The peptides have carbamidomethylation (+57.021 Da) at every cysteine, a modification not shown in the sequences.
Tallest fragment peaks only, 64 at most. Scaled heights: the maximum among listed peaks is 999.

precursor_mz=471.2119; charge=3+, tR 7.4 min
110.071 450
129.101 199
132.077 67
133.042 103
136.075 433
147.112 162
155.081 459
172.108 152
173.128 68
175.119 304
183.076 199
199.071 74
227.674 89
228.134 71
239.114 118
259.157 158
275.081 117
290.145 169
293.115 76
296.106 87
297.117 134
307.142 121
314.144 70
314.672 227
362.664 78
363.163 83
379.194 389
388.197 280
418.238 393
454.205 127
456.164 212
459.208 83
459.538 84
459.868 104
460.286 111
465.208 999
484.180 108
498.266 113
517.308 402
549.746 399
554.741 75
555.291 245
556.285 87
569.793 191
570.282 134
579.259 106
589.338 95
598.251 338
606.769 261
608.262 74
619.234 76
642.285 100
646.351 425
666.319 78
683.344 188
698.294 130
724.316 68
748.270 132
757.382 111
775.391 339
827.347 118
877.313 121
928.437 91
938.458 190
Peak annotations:
133.042,imm C(cam)
136.075,imm Y
172.108,a2
175.119,y1
183.076,b2-17
259.157,y4^2
275.081,NC internal
290.145,y2
297.117,b3-17
314.144,b3
314.672,y5-18^2
379.194,y6-18^2
388.197,y6^2
418.238,y3
456.164,b4-18
465.208,prec-18^3
517.308,y4
549.746,y8^2
598.251,y9-17^2
606.769,y9^2
619.234,b5-18
642.285,y10^2
646.351,y5
748.270,b6-18
757.382,y6-18
775.391,y6
877.313,b7-18
938.458,y7
Possible peptides:
#1 QANCYEEVKDR [99%]
Modifications: only the fixed ones
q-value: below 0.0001
Protein: Cofilin-1 (CFL1, P23528)
Protein positions: 136-146
Taxon: Homo sapiens
Cleavage: one end was not made by the enzyme
Residues whose order the peaks leave open: none

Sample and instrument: The sample analysed here came from Homo sapiens. Proteins were subjected to digestion with trypsin. Acquisition details: instrument Orbitrap Exploris 480, fragmentation HCD.